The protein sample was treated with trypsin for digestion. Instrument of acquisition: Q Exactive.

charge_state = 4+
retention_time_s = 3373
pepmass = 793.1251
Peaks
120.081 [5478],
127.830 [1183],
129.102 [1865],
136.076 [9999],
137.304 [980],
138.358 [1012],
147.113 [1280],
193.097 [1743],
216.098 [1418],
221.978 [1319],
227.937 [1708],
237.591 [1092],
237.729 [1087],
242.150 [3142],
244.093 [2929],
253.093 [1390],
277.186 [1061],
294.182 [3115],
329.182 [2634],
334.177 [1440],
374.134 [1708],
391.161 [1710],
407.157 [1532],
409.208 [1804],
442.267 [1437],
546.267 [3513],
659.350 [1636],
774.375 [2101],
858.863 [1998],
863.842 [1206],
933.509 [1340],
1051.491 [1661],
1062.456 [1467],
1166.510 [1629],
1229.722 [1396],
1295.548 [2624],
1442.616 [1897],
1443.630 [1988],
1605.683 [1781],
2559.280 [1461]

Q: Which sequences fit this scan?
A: LSQLQTYVIQFDQYFEDNYDLHDFK [near certain]

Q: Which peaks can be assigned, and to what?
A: 136.076 [imm. Y], 120.081 [imm. F], 546.267 [y4], 242.150 [int. QL], 294.182 [y2], 244.093 [int. DQ], 329.182 [b3], 1295.548 [y10], 774.375 [y6], 858.863 [y13-NH3^2], 1443.630 [y11 isotope], 1442.616 [y11], 129.102 [y1-H2O], 409.208 [y3], 1605.683 [y12], 391.161 [int. QFD], 1051.491 [y8], 659.350 [y5], 1166.510 [y9], 407.157 [int. DQY], 1062.456 [y16^2], 442.267 [b4], 216.098 [int. SQ], 253.093 [int. HD], 933.509 [b8], 147.113 [y1]

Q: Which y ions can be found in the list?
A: y1, y2, y3, y4, y5, y6, y8, y9, y10, y11, y12 and y16.

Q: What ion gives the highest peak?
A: Ion: imm. Y. m/z: 136.076. Corresponds to the immonium ion of tyrosine.

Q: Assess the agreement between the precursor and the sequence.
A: The theoretical value, m/z 793.1252, yields a relative error of -0.1 ppm.

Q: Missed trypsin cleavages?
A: No, none.